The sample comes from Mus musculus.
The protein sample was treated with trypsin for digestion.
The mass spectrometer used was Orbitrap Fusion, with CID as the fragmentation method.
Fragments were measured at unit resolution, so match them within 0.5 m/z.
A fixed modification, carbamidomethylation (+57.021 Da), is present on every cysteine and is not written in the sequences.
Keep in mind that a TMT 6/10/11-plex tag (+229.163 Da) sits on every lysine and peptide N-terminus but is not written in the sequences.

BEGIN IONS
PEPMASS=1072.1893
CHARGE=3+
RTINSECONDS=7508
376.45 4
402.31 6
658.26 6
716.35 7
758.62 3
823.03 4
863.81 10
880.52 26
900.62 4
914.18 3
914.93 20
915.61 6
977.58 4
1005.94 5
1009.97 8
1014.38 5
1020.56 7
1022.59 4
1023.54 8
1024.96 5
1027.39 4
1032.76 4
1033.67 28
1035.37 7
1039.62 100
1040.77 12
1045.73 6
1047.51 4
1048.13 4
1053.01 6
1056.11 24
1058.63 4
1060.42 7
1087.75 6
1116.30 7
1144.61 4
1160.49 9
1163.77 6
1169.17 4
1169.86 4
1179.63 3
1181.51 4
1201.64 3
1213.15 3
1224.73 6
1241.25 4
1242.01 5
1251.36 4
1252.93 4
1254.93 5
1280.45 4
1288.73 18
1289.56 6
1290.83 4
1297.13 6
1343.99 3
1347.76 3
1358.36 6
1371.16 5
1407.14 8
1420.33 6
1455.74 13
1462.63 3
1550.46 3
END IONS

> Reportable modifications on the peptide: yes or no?
Yes, this peptide carries phosphorylation on S14.

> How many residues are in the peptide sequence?
Residue count: 23.

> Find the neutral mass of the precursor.
Computed: 3213.546 Da. Method: (m/z − 1.00728) × 3.

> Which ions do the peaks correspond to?
ion	m/z
y1	376.45
y9	1288.73
y10	1455.74
y21^2	1407.14
b2	402.31
b6	716.35
b11^2	758.62
b12^2	823.03
b13^2	880.52
b22^2	1420.33
y16-H3PO4^2	1022.59
y21-H3PO4^2	1358.36
b16-H3PO4^2	1020.56
b22-H3PO4^2	1371.16
y20^3 or b14-H3PO4^2	914.93
parent-H3PO4^3	1039.62
y9 13C	1289.56

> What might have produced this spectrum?
GDAAGDKLELSEDS(+79.97)PNSEQELDK
Chance of being right: 0.98